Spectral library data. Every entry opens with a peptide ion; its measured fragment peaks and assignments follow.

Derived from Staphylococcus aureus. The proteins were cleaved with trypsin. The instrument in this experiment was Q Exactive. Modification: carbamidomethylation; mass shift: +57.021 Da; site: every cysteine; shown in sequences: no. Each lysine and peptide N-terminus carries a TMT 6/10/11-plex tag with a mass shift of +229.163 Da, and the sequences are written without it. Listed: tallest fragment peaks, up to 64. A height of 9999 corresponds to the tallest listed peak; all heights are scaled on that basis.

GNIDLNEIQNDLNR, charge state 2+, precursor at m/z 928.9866
mz[112.087] = 669 <imm(R-NH3)>
mz[158.092] = 446 <y1-NH3>
mz[175.119] = 3183 <y1>
mz[188.160] = 422
mz[228.134] = 406 <int. NI>
mz[230.170] = 3752 <cleaved tag>
mz[235.119] = 309
mz[244.093] = 382 <int. NE>
mz[255.109] = 429
mz[259.197] = 540 <a1>
mz[272.135] = 1311 <y2-NH3>
mz[287.192] = 1655 <b1>
mz[289.162] = 705 <y2>
mz[304.218] = 479
mz[343.161] = 358 <int. NID>
mz[358.136] = 515 <int. QND>
mz[373.240] = 1054 <a2>
mz[376.275] = 372
mz[385.219] = 608 <y3-NH3>
mz[401.234] = 3430 <b2>
mz[433.297] = 687
mz[471.220] = 368 <int. IQND>
mz[486.324] = 2254 <a3>
mz[500.247] = 420 <y4-NH3>
mz[514.319] = 1719 <b3>
mz[517.273] = 733 <y4>
mz[531.346] = 328
mz[546.381] = 539
mz[557.360] = 338
mz[614.289] = 629 <y5-NH3>
mz[629.345] = 9999 <b4>
mz[631.316] = 785 <y5>
mz[661.408] = 653
mz[714.435] = 346 <a5>
mz[742.350] = 422 <y6-NH3>
mz[742.429] = 2223 <b5>
mz[759.375] = 1150 <y6>
mz[828.479] = 325 <a6>
mz[856.472] = 2419 <b6>
mz[872.458] = 2036 <y7>
mz[878.457] = 387
mz[919.981] = 1413 <precursor-H2O 2+>
mz[957.520] = 1288 <a7>
mz[985.515] = 6332 <b7>
mz[1001.501] = 760 <y8>
mz[1070.605] = 515 <a8>
mz[1098.605] = 2342 <b8>
mz[1115.540] = 1705 <y9>
mz[1211.602] = 633 <y10-NH3>
mz[1226.658] = 1057 <b9>
mz[1228.627] = 6098 <y10>
mz[1326.630] = 503 <y11-NH3>
mz[1332.660] = 348
mz[1340.701] = 450 <b10>
mz[1343.656] = 2422 <y11>
mz[1438.700] = 496 <b11-NH3>
mz[1455.727] = 1924 <b11>
mz[1461.706] = 594
mz[1570.784] = 731 <y13>
mz[1627.802] = 1211
mz[1681.815] = 735
mz[1698.841] = 2008
mz[1822.913] = 384
mz[1839.939] = 4719
P(correct): 99%